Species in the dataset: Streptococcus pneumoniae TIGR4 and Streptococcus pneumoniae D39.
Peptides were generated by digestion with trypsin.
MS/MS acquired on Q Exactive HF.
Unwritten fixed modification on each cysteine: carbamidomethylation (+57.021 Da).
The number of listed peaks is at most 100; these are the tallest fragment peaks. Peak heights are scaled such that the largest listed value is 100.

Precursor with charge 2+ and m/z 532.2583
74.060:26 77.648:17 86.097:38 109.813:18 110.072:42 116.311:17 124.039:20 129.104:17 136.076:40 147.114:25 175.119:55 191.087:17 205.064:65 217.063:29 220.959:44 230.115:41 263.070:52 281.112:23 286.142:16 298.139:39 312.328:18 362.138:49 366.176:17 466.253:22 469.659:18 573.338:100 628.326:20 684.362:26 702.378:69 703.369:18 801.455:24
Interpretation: M(+15.99)DVEGLVER (99%)
Modified residues: oxidation on M1; Formula: C43H74N12O17S; Monoisotopic mass: 1062.5016 Da; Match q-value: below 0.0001; Source protein: Probable tRNA sulfurtransferase (thiI, Q04L36); Taxon: Streptococcus pneumoniae; Residues whose order the peaks leave open: M1-D2, G5-E8
Labelled peaks:
175.119	y1
573.338	y5
702.378	y6
801.455	y7
263.070	b2
362.138	b3
684.362	y6-H2O
298.139	b3-CH4SO
286.142	int. VEG
86.097	imm. L/I